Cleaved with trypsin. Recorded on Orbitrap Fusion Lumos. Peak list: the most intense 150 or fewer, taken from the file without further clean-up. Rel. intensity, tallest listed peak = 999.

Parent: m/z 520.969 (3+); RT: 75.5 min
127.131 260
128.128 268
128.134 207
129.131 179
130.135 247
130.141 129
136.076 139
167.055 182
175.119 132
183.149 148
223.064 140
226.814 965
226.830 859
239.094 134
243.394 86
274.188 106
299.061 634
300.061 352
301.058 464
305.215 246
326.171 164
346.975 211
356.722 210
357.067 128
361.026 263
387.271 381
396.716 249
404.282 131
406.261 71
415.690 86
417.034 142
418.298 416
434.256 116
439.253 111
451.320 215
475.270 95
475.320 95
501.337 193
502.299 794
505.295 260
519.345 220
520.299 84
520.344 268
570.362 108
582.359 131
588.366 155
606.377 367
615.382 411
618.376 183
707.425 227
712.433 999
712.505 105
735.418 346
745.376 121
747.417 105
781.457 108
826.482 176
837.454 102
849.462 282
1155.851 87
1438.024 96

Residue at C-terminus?
R (arginine).

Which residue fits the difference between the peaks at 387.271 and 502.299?
Observed difference: 115.028. Matching residue: aspartate (D). Residue mass: 115.027.

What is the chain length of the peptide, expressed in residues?
Residue count: 11.

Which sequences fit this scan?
{"(tmtpro)-LTSENPIDLVR": 0.99}

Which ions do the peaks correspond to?
y1 = 175.12, y2 = 274.19, y3 = 387.27, y4 = 502.30, y5 = 615.38, y6 = 712.43, y6(2+) = 356.72, y7 = 826.48, b1 = 418.30, b2 = 519.35, b3 = 606.38, b4 = 735.42, b5 = 849.46, b2-18 = 501.34, b3-18 = 588.37, a4 = 707.43, int. PID = 326.17, int. PIDL = 439.25, intact tag = 305.22, tag reporter = 127.13, tag reporter = 128.13, tag reporter = 128.13, tag reporter = 129.13, tag reporter = 130.14, tag reporter = 130.14

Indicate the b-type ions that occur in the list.
b1, b2, b3, b4 and b5.